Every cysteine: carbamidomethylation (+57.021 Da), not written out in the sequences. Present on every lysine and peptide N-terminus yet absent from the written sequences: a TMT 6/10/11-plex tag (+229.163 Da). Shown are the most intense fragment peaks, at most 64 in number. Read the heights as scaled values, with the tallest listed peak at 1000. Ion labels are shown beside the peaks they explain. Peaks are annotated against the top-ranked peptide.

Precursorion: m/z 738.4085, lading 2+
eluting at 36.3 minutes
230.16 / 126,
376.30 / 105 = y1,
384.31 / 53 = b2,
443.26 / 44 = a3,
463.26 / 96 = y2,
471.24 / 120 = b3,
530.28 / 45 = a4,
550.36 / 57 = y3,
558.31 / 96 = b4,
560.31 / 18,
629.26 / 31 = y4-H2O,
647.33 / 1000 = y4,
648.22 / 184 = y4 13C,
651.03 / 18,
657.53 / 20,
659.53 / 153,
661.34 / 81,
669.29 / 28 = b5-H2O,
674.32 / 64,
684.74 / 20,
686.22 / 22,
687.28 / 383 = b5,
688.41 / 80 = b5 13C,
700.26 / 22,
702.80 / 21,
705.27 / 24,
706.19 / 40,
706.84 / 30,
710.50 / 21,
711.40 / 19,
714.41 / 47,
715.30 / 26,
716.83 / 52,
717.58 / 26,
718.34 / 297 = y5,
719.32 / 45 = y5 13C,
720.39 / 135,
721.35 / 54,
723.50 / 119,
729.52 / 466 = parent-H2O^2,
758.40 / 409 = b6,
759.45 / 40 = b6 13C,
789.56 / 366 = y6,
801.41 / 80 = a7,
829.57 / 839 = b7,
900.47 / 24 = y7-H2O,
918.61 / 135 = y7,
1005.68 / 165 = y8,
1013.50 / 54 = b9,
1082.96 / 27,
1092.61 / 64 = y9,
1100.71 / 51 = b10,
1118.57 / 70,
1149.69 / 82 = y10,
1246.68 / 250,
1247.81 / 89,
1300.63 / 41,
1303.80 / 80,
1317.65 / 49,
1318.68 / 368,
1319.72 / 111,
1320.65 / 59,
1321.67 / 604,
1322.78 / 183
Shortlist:
1. PGSSEAAPSSK (99%)
Modified residues: only the fixed ones
Elemental formula: C57[13C]8H108N14[15N]2O22
Calculated monoisotopic mass: 1474.8033 Da
Intensity explained: 64%
Protein's organism: Homo sapiens
Precursor neutral mass: 1474.802 Da

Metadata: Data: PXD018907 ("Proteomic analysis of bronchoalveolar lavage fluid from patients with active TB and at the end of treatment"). The sample originates from Homo sapiens. Recorded for this sample: material: bronchoalveolar lavage fluid supernatant; mixed groups: active TB pretreatment and end of treatment in one TMT set; extract: albumin and IgG depleted, C18 StageTip fractionated peptides; fraction: fraction 3. Digestion: trypsin. Fragmentation by CID; spectra measured on Orbitrap Fusion Lumos. MS2 resolution: low (0.5 m/z tolerance).